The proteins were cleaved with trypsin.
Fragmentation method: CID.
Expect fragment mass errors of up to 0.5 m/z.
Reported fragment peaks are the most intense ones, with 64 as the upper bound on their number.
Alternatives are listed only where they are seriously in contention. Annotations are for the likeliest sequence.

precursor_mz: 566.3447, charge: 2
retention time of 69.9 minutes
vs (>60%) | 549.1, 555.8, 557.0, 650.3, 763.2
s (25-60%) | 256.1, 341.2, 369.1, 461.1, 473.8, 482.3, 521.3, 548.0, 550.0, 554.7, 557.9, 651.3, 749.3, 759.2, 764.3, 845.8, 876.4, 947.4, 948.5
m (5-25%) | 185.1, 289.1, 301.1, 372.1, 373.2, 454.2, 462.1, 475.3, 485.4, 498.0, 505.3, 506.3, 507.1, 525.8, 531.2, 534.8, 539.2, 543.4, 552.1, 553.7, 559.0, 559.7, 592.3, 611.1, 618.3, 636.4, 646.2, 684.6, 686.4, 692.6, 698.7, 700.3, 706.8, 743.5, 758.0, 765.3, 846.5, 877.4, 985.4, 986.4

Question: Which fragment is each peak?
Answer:
y_4 521.3
y_5 +E 650.3
y_6 +L 763.2
y_7 +L 876.4
y_8 +A 947.4
b_2 +LA 185.1
b_3 +A 256.1
b_4 +L 369.1
b_5 +L 482.3
b_9 985.4
a_4 341.2
a_5 454.2
y_5 isotope 651.3
y_6 isotope 764.3
y_7 isotope 877.4
y_8 isotope 948.5
b_9 isotope 986.4

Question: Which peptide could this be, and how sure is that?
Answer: LAALLENFIK
Conf.: 98%

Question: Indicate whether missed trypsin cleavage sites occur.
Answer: Zero.

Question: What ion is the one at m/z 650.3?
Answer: Identity of m/z 650.3: y_5 - the last 5 residues (ENFIK), charge 1+.

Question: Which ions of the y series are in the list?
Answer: y4, y5, y6, y7 and y8.